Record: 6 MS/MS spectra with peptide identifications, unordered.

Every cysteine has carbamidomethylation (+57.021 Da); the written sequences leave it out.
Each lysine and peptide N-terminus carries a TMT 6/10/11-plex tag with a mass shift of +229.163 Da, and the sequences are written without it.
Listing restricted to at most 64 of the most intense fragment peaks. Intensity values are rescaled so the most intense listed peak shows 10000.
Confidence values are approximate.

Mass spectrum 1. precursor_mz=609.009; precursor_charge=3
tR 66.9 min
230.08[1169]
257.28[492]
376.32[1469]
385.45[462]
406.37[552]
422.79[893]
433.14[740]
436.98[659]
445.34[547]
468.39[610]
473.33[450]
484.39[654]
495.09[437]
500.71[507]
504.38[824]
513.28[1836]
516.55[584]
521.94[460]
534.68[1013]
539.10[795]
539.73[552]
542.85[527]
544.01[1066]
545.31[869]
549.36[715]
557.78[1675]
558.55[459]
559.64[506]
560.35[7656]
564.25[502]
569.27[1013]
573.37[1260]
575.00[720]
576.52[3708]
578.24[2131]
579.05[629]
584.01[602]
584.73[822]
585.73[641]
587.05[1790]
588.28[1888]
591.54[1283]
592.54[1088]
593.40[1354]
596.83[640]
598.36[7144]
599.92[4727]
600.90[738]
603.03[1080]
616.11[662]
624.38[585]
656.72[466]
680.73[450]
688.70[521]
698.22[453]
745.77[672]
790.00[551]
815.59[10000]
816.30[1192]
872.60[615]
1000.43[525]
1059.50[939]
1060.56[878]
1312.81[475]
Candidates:
* HEVNYQNVVHK: 99%
PTMs: only the fixed ones; Calculated monoisotopic mass: 1824.0048 Da; Bond coverage: 6 of 10; Order taken from the database: H1-V3, N4-Y5
Fragment matches:
230.08[1169] <n/a>
257.28[492] <y2++>
376.32[1469] <y1>
385.45[462] <n/a>
406.37[552] <n/a>
422.79[893] <n/a>
433.14[740] <n/a>
436.98[659] <b5++>
445.34[547] <n/a>
468.39[610] <n/a>
473.33[450] <n/a>
484.39[654] <n/a>
495.09[437] <n/a>
500.71[507] <b6++>
504.38[824] <n/a>
513.28[1836] <y2>
516.55[584] <n/a>
521.94[460] <n/a>
534.68[1013] <n/a>
539.10[795] <n/a>
539.73[552] <n/a>
542.85[527] <n/a>
544.01[1066] <n/a>
545.31[869] <n/a>
549.36[715] <n/a>
557.78[1675] <b7++>
558.55[459] <n/a>
559.64[506] <n/a>
560.35[7656] <n/a>
564.25[502] <n/a>
569.27[1013] <n/a>
573.37[1260] <n/a>
575.00[720] <n/a>
576.52[3708] <n/a>
578.24[2131] <n/a>
579.05[629] <n/a>
584.01[602] <n/a>
584.73[822] <n/a>
585.73[641] <n/a>
587.05[1790] <n/a>
588.28[1888] <n/a>
591.54[1283] <n/a>
592.54[1088] <n/a>
593.40[1354] <n/a>
596.83[640] <n/a>
598.36[7144] <b8-H2O++>
599.92[4727] <n/a>
600.90[738] <n/a>
603.03[1080] <precursor-H2O+++>
616.11[662] <y8++>
624.38[585] <n/a>
656.72[466] <n/a>
680.73[450] <n/a>
688.70[521] <n/a>
698.22[453] <n/a>
745.77[672] <n/a>
790.00[551] <n/a>
815.59[10000] <n/a>
816.30[1192] <n/a>
872.60[615] <b5>
1000.43[525] <b6>
1059.50[939] <n/a>
1060.56[878] <n/a>
1312.81[475] <n/a>

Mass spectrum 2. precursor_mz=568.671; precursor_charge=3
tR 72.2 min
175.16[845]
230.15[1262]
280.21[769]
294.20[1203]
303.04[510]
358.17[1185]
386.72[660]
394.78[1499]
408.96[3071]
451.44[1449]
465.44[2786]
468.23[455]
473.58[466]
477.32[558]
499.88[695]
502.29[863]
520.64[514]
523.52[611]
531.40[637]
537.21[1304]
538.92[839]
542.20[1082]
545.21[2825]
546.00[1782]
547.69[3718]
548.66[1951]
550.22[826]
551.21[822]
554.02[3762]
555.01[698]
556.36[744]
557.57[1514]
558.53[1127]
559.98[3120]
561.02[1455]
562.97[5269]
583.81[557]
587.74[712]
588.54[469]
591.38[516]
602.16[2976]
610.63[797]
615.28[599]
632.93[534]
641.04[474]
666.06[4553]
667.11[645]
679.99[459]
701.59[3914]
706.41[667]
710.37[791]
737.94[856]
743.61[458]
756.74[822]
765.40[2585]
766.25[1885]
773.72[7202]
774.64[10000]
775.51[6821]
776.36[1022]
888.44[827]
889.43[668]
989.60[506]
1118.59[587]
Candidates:
* KQTLCLQAQR: 99%
PTMs: only the fixed ones; Calculated monoisotopic mass: 1702.9918 Da; Bond coverage: 9 of 9; Order taken from the database: none
Fragment matches:
175.16[845] <y1>
230.15[1262] <n/a>
280.21[769] <n/a>
294.20[1203] <b1++>
303.04[510] <y2>
358.17[1185] <b2++>
386.72[660] <n/a>
394.78[1499] <n/a>
408.96[3071] <b3++>
451.44[1449] <n/a>
465.44[2786] <b4++>
468.23[455] <n/a>
473.58[466] <n/a>
477.32[558] <n/a>
499.88[695] <n/a>
502.29[863] <y4>
520.64[514] <n/a>
523.52[611] <n/a>
531.40[637] <n/a>
537.21[1304] <n/a>
538.92[839] <n/a>
542.20[1082] <n/a>
545.21[2825] <b5++>
546.00[1782] <n/a>
547.69[3718] <n/a>
548.66[1951] <n/a>
550.22[826] <n/a>
551.21[822] <n/a>
554.02[3762] <n/a>
555.01[698] <n/a>
556.36[744] <n/a>
557.57[1514] <n/a>
558.53[1127] <n/a>
559.98[3120] <n/a>
561.02[1455] <n/a>
562.97[5269] <precursor-H2O+++>
583.81[557] <n/a>
587.74[712] <n/a>
588.54[469] <n/a>
591.38[516] <n/a>
602.16[2976] <b6++>
610.63[797] <n/a>
615.28[599] <y5>
632.93[534] <n/a>
641.04[474] <n/a>
666.06[4553] <b7++>
667.11[645] <n/a>
679.99[459] <n/a>
701.59[3914] <b8++>
706.41[667] <n/a>
710.37[791] <n/a>
737.94[856] <n/a>
743.61[458] <n/a>
756.74[822] <b9-H2O++>
765.40[2585] <b9++>
766.25[1885] <n/a>
773.72[7202] <n/a>
774.64[10000] <n/a>
775.51[6821] <n/a>
776.36[1022] <n/a>
888.44[827] <y7>
889.43[668] <n/a>
989.60[506] <y8>
1118.59[587] <n/a>

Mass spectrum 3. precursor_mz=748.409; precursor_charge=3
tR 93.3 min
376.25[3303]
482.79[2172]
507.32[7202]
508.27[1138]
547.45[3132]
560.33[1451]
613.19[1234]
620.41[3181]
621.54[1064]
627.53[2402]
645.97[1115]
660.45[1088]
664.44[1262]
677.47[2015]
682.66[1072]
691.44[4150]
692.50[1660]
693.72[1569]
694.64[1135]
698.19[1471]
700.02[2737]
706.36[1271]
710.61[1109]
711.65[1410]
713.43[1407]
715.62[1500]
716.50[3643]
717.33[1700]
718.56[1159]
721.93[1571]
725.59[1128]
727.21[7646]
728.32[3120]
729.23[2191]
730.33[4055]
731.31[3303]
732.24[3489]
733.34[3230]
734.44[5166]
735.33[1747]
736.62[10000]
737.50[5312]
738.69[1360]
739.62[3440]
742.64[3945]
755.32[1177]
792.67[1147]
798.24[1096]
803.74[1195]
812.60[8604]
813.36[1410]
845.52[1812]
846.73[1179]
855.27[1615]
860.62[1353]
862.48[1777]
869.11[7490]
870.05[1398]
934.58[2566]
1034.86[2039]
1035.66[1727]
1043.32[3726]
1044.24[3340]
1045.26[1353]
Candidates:
* KTFEECQQNLMK: 99%
PTMs: only the fixed ones; Calculated monoisotopic mass: 2242.2058 Da; Bond coverage: 8 of 11; Order taken from the database: K1-E4
Fragment matches:
376.25[3303] <y1>
482.79[2172] <b4++>
507.32[7202] <y2>
508.27[1138] <y2 13C>
547.45[3132] <b5++>
560.33[1451] <n/a>
613.19[1234] <n/a>
620.41[3181] <y3>
621.54[1064] <y3 13C>
627.53[2402] <b6++>
645.97[1115] <n/a>
660.45[1088] <a2>
664.44[1262] <n/a>
677.47[2015] <n/a>
682.66[1072] <n/a>
691.44[4150] <b7++>
692.50[1660] <n/a>
693.72[1569] <n/a>
694.64[1135] <n/a>
698.19[1471] <n/a>
700.02[2737] <n/a>
706.36[1271] <n/a>
710.61[1109] <n/a>
711.65[1410] <n/a>
713.43[1407] <n/a>
715.62[1500] <n/a>
716.50[3643] <y4-H2O>
717.33[1700] <y4-H2O 13C>
718.56[1159] <n/a>
721.93[1571] <n/a>
725.59[1128] <n/a>
727.21[7646] <n/a>
728.32[3120] <n/a>
729.23[2191] <n/a>
730.33[4055] <n/a>
731.31[3303] <n/a>
732.24[3489] <n/a>
733.34[3230] <n/a>
734.44[5166] <y4>
735.33[1747] <y4 13C>
736.62[10000] <n/a>
737.50[5312] <n/a>
738.69[1360] <n/a>
739.62[3440] <n/a>
742.64[3945] <precursor-H2O+++>
755.32[1177] <b8++>
792.67[1147] <n/a>
798.24[1096] <n/a>
803.74[1195] <n/a>
812.60[8604] <b9++>
813.36[1410] <n/a>
845.52[1812] <y5-NH3>
846.73[1179] <n/a>
855.27[1615] <n/a>
860.62[1353] <n/a>
862.48[1777] <y5>
869.11[7490] <b10++>
870.05[1398] <n/a>
934.58[2566] <b11++>
1034.86[2039] <n/a>
1035.66[1727] <n/a>
1043.32[3726] <n/a>
1044.24[3340] <n/a>
1045.26[1353] <n/a>

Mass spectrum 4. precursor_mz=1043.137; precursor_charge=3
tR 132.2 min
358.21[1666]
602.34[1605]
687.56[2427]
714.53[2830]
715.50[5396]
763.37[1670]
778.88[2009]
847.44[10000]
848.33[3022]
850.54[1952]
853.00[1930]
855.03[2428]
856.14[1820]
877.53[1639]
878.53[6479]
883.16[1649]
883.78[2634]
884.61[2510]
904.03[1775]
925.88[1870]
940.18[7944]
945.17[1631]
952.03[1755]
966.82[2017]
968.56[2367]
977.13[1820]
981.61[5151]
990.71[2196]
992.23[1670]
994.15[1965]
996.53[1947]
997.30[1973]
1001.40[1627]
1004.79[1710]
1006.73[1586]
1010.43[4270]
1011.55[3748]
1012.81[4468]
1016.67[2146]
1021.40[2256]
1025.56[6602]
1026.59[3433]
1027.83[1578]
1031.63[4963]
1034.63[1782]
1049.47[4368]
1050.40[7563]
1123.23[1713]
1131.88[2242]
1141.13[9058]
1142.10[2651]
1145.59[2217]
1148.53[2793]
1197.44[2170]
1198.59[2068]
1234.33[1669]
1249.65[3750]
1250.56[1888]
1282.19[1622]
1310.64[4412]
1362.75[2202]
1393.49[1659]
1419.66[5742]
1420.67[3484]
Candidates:
* DCEEATDFLTCHGLTVSDGCVELNR: 90%
PTMs: only the fixed ones; Calculated monoisotopic mass: 3126.3895 Da; Bond coverage: 11 of 24; Order taken from the database: D1-E4, A5-D7, T10-C11, S17-D18, G19-R25
Fragment matches:
358.21[1666] <n/a>
602.34[1605] <n/a>
687.56[2427] <n/a>
714.53[2830] <n/a>
715.50[5396] <n/a>
763.37[1670] <b4>
778.88[2009] <y14++>
847.44[10000] <y7>
848.33[3022] <y7 13C>
850.54[1952] <n/a>
853.00[1930] <n/a>
855.03[2428] <b12++>
856.14[1820] <n/a>
877.53[1639] <n/a>
878.53[6479] <n/a>
883.16[1649] <n/a>
883.78[2634] <n/a>
884.61[2510] <n/a>
904.03[1775] <n/a>
925.88[1870] <n/a>
940.18[7944] <b14++>
945.17[1631] <n/a>
952.03[1755] <n/a>
966.82[2017] <n/a>
968.56[2367] <n/a>
977.13[1820] <n/a>
981.61[5151] <b15-H2O++>
990.71[2196] <b15++>
992.23[1670] <n/a>
994.15[1965] <n/a>
996.53[1947] <n/a>
997.30[1973] <n/a>
1001.40[1627] <n/a>
1004.79[1710] <n/a>
1006.73[1586] <n/a>
1010.43[4270] <n/a>
1011.55[3748] <n/a>
1012.81[4468] <n/a>
1016.67[2146] <n/a>
1021.40[2256] <n/a>
1025.56[6602] <n/a>
1026.59[3433] <n/a>
1027.83[1578] <n/a>
1031.63[4963] <n/a>
1034.63[1782] <n/a>
1049.47[4368] <y9>
1050.40[7563] <b7>
1123.23[1713] <n/a>
1131.88[2242] <n/a>
1141.13[9058] <b18++>
1142.10[2651] <n/a>
1145.59[2217] <n/a>
1148.53[2793] <y10>
1197.44[2170] <b8>
1198.59[2068] <b8 13C>
1234.33[1669] <n/a>
1249.65[3750] <y11 or b20++>
1250.56[1888] <n/a>
1282.19[1622] <n/a>
1310.64[4412] <b9>
1362.75[2202] <y12>
1393.49[1659] <n/a>
1419.66[5742] <y13>
1420.67[3484] <y13 13C>

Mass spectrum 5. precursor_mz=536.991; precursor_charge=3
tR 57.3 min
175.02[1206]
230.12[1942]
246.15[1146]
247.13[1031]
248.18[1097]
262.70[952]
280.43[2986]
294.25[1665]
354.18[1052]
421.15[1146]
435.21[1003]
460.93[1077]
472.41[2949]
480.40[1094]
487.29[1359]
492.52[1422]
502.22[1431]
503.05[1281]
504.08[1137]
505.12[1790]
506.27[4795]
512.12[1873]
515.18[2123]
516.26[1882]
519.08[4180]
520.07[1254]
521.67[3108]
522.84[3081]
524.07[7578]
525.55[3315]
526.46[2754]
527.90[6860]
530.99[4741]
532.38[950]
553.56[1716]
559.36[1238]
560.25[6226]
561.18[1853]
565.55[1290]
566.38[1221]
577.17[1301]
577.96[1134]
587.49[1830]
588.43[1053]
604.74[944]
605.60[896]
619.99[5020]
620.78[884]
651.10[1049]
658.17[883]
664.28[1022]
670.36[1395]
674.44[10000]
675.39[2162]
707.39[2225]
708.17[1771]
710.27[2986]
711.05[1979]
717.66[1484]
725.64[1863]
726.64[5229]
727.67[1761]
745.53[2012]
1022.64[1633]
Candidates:
* KPNAGGSPAPVR: 85%
PTMs: only the fixed ones; Calculated monoisotopic mass: 1607.9513 Da; Bond coverage: 4 of 11; Order taken from the database: P2-G6, S7-A9, P10-V11
Fragment matches:
175.02[1206] <y1>
230.12[1942] <n/a>
246.15[1146] <n/a>
247.13[1031] <n/a>
248.18[1097] <n/a>
262.70[952] <n/a>
280.43[2986] <n/a>
294.25[1665] <b1++>
354.18[1052] <y3-NH3>
421.15[1146] <n/a>
435.21[1003] <n/a>
460.93[1077] <n/a>
472.41[2949] <n/a>
480.40[1094] <n/a>
487.29[1359] <n/a>
492.52[1422] <b6++>
502.22[1431] <n/a>
503.05[1281] <n/a>
504.08[1137] <n/a>
505.12[1790] <n/a>
506.27[4795] <n/a>
512.12[1873] <y11++>
515.18[2123] <n/a>
516.26[1882] <n/a>
519.08[4180] <n/a>
520.07[1254] <n/a>
521.67[3108] <n/a>
522.84[3081] <n/a>
524.07[7578] <n/a>
525.55[3315] <n/a>
526.46[2754] <n/a>
527.90[6860] <n/a>
530.99[4741] <precursor-H2O+++>
532.38[950] <n/a>
553.56[1716] <n/a>
559.36[1238] <a1>
560.25[6226] <n/a>
561.18[1853] <n/a>
565.55[1290] <n/a>
566.38[1221] <n/a>
577.17[1301] <n/a>
577.96[1134] <n/a>
587.49[1830] <b1>
588.43[1053] <n/a>
604.74[944] <n/a>
605.60[896] <n/a>
619.99[5020] <b9++>
620.78[884] <n/a>
651.10[1049] <n/a>
658.17[883] <n/a>
664.28[1022] <n/a>
670.36[1395] <n/a>
674.44[10000] <n/a>
675.39[2162] <n/a>
707.39[2225] <n/a>
708.17[1771] <n/a>
710.27[2986] <n/a>
711.05[1979] <n/a>
717.66[1484] <n/a>
725.64[1863] <n/a>
726.64[5229] <n/a>
727.67[1761] <n/a>
745.53[2012] <n/a>
1022.64[1633] <y11>

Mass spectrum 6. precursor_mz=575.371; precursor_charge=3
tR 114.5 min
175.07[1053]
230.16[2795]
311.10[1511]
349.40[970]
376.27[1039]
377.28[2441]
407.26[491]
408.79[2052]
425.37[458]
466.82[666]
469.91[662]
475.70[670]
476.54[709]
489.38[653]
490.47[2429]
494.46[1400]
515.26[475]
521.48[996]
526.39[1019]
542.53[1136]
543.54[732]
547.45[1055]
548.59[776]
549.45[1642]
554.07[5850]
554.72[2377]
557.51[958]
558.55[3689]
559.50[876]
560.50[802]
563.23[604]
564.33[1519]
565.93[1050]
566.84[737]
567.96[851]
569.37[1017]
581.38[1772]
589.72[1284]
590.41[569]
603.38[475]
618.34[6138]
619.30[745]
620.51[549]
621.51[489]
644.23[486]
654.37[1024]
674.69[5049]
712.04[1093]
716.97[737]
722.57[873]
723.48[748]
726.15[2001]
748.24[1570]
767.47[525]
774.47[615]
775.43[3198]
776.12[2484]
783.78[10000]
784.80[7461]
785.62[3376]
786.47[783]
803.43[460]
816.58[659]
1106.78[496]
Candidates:
* FLGAPAKPPLVR: 99%
PTMs: only the fixed ones; Calculated monoisotopic mass: 1723.0914 Da; Bond coverage: 8 of 11; Order taken from the database: P5-A6, P8-L10
Fragment matches:
175.07[1053] <y1>
230.16[2795] <n/a>
311.10[1511] <n/a>
349.40[970] <n/a>
376.27[1039] <n/a>
377.28[2441] <b1>
407.26[491] <n/a>
408.79[2052] <n/a>
425.37[458] <n/a>
466.82[666] <n/a>
469.91[662] <y6++>
475.70[670] <n/a>
476.54[709] <n/a>
489.38[653] <n/a>
490.47[2429] <b2>
494.46[1400] <n/a>
515.26[475] <n/a>
521.48[996] <n/a>
526.39[1019] <n/a>
542.53[1136] <n/a>
543.54[732] <n/a>
547.45[1055] <b3>
548.59[776] <n/a>
549.45[1642] <n/a>
554.07[5850] <y8++>
554.72[2377] <n/a>
557.51[958] <n/a>
558.55[3689] <n/a>
559.50[876] <n/a>
560.50[802] <n/a>
563.23[604] <n/a>
564.33[1519] <n/a>
565.93[1050] <n/a>
566.84[737] <n/a>
567.96[851] <n/a>
569.37[1017] <precursor-H2O+++>
581.38[1772] <y5>
589.72[1284] <y9++>
590.41[569] <a4>
603.38[475] <n/a>
618.34[6138] <b4 or y10++>
619.30[745] <n/a>
620.51[549] <n/a>
621.51[489] <n/a>
644.23[486] <n/a>
654.37[1024] <n/a>
674.69[5049] <y11++>
712.04[1093] <n/a>
716.97[737] <b10-H2O++>
722.57[873] <n/a>
723.48[748] <n/a>
726.15[2001] <b10++>
748.24[1570] <n/a>
767.47[525] <n/a>
774.47[615] <n/a>
775.43[3198] <b11++>
776.12[2484] <n/a>
783.78[10000] <n/a>
784.80[7461] <n/a>
785.62[3376] <n/a>
786.47[783] <n/a>
803.43[460] <n/a>
816.58[659] <n/a>
1106.78[496] <y8>

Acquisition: Taxonomy: Homo sapiens. The enzyme used for digestion was trypsin. How were the spectra acquired? On Orbitrap Fusion, using CID. Low-resolution MS/MS; allow 0.5 m/z on fragment masses.